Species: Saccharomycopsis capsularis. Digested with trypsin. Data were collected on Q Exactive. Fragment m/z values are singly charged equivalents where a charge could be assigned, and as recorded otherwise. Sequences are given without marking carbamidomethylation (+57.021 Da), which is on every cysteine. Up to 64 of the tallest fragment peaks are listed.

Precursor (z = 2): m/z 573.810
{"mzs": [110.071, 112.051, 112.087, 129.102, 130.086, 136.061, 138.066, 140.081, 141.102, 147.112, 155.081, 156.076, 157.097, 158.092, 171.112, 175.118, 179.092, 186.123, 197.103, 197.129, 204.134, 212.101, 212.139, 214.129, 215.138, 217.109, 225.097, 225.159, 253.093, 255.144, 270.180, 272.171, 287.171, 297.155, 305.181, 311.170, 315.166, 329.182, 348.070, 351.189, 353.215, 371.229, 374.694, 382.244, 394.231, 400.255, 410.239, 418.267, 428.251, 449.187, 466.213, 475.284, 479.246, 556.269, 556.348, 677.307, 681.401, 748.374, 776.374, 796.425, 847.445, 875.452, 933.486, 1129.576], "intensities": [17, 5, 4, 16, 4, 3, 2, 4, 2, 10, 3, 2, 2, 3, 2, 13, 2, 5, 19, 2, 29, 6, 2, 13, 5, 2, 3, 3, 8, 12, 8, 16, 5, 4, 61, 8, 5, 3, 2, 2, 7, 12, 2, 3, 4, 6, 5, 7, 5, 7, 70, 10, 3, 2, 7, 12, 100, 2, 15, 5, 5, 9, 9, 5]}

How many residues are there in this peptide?
Number of residues: 10.

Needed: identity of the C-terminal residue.
Arginine, R.

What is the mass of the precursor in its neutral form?
A neutral mass of 1145.605 Da follows from (m/z − 1.00728) × 2.

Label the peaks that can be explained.
175.118 is y1 +R; 272.171 is y2 +P; 681.401 is y6; 796.425 is y7 +D; 933.486 is y8 +H; 214.129 is b2 +GR; 351.189 is b3 +H; 466.213 is b4 +D; 677.307 is b6 +PN; 776.374 is b7 +V; 875.452 is b8 +V; 158.092 is y1-NH3; 255.144 is y2-NH3; 197.103 is b2-NH3; 449.187 is b4-NH3; 847.445 is a8; 197.129 is internal VP; 212.101 is internal PN; 225.097 is internal HD-CO; 253.093 is internal HD; 311.170 is internal PNV; 410.239 is internal PNVV; 110.071 is immonium H; 112.087 is immonium R-NH3

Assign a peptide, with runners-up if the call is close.
GRHDPNVVPR
Match probability: 0.99
Runners-up: -

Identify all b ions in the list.
b2, b3, b4, b6, b7 and b8.

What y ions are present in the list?
y1, y2, y6, y7 and y8.

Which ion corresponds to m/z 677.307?
The ion at m/z 677.307 is b6, corresponding to the first 6 residues (GRHDPN), charge 1+.